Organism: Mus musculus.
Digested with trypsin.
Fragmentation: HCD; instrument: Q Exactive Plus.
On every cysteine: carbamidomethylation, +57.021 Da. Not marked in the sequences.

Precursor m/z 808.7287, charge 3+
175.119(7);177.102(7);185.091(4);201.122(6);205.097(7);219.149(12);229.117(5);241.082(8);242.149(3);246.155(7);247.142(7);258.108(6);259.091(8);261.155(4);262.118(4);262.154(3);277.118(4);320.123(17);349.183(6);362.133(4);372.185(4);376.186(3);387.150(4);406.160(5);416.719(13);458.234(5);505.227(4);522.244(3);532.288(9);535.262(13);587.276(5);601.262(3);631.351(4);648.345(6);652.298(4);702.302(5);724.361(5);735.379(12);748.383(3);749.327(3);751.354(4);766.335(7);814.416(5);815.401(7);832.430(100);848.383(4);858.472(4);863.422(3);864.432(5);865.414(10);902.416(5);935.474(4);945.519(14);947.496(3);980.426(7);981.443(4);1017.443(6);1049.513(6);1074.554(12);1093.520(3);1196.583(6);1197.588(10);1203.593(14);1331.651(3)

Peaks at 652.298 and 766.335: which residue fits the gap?
Gap: 114.037 | Match: asparagine (N) | Residue mass: 114.043

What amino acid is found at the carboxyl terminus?
R, that is, arginine.

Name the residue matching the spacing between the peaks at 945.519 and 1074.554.
With a residue mass of 129.043, glutamate (E) matches the gap of 129.035.

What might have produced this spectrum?
VFEEFNVDLQEELPSLWSSR [99%]

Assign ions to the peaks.
832.43 -> y7 | 1203.59 -> y10 | 945.52 -> y8 | 535.26 -> y4 | 416.72 -> y7^2+ | 1074.55 -> y9 | 735.38 -> y6 | 219.15 -> a2 | 865.41 -> b7 | 241.08 -> internal EE-H2O | 259.09 -> internal EE | 247.14 -> b2 | 766.34 -> b6 | 980.43 -> b8 | 815.40 -> y7-NH3 | 175.12 -> y1 | 258.11 -> internal QE | 349.18 -> y3 | 201.12 -> internal SL | 648.35 -> y5 | 229.12 -> internal DL | 814.42 -> y7-H2O | 406.16 -> internal FEE | 277.12 -> internal FE | 505.23 -> b4 | 262.12 -> internal FN | 185.09 -> internal PS | 652.30 -> b5 | 848.38 -> b7-NH3 | 387.15 -> internal QEE | 242.15 -> internal LQ | 376.19 -> b3 | 1093.52 -> b9 | 262.15 -> y2 | 1331.65 -> y11

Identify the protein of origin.
Amphiphysin (Amph, Q7TQF7), residues 179 to 198 (other genes whose proteins hold it: 1).

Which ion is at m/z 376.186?
m/z 376.186 is due to b3, that is, the first 3 residues (VFE), charge 1+.

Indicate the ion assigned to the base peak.
The peak at m/z 832.430 is y7: the last 7 residues (PSLWSSR), charge 1+.

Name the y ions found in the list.
y1, y2, y3, y4, y5, y6, y7, y8, y9, y10 and y11.